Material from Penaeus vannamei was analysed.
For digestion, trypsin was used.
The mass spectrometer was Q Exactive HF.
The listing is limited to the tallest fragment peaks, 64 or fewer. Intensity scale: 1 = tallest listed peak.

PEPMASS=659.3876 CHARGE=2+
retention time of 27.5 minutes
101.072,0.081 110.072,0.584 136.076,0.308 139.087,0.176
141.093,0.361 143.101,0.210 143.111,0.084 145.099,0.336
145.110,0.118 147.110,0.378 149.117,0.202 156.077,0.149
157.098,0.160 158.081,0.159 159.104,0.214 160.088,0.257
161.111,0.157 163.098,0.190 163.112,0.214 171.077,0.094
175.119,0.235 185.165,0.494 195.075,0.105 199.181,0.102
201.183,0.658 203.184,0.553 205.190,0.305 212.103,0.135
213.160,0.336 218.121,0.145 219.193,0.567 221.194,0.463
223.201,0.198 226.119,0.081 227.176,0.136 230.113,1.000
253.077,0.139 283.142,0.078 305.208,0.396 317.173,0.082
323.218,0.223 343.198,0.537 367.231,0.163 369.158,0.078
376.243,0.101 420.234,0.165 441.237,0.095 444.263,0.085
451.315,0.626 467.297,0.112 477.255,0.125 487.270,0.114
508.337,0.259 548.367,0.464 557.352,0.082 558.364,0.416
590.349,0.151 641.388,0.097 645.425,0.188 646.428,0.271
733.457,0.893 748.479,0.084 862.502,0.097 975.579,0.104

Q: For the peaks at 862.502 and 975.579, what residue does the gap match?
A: Taking the difference yields 113.077, in agreement with leucine or isoleucine (L/I), residue mass 113.084.

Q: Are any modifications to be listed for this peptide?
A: Yes. Modification(s): an iTRAQ 8-plex tag on K9.

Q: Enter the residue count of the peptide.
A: 9 residues.

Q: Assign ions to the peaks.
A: 101.07 imm. Q; 212.10 b2-H2O; 230.11 b2; 283.14 internal PQG; 343.20 b3; 367.23 y4^2; 451.32 y1; 508.34 y2; 733.46 y4; 862.50 y5; 975.58 y6

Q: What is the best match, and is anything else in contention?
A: {"TQLLEPQGK[iTRAQ8plex]": "99%"}

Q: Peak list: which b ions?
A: b2 and b3.

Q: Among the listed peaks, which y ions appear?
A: y1, y2, y4, y5 and y6.

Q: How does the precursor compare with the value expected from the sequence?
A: The computed m/z is 659.3876; the error is therefore 0.0 ppm.

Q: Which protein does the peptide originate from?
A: Developmentally-regulated GTP-binding protein 2 (C7M84_013711, A0A3R7MRS3), residues 39 to 47.